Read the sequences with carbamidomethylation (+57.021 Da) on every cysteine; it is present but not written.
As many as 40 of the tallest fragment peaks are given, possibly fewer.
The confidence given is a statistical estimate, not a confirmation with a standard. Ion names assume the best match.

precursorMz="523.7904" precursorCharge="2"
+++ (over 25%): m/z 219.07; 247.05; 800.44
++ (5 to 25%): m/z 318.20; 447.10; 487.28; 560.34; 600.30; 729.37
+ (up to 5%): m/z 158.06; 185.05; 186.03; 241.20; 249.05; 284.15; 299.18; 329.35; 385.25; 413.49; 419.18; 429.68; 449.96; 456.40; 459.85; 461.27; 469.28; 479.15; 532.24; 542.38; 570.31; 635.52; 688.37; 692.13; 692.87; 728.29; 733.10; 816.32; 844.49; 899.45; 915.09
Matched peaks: 487.28 y4, 600.30 y5 +L, 729.37 y6 +E, 800.44 y7 +A, 247.05 b2 +FV, 318.20 b3 +A, 447.10 b4 +E, 560.34 b5 +L, 186.03 y2-H2O, 469.28 y4-H2O, 542.38 b5-H2O, 219.07 a2, 419.18 a4, 532.24 a5
Leading candidate: FVAELPWGK
Assignment confidence: confident, 99%
Chemical formula: C52H75N11O12
Calculated monoisotopic mass: 1045.5597 Da
Precursor mass error: +6.3 ppm
Bonds covered: 4 of 8
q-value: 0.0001
Residues whose order the peaks leave open: F1-V2, P6-K9

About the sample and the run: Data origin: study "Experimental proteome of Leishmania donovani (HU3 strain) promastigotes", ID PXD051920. The specimen is from Leishmania donovani. Conditions of this sample: strain: HU3; material: promastigote cells; time: mid-logarithmic growth phase; medium: RPMI with 10% fetal bovine serum and hemin. Protein digestion was performed with trypsin. Measured on LTQ Orbitrap Velos. Low-resolution MS/MS; allow 0.5 m/z on fragment masses.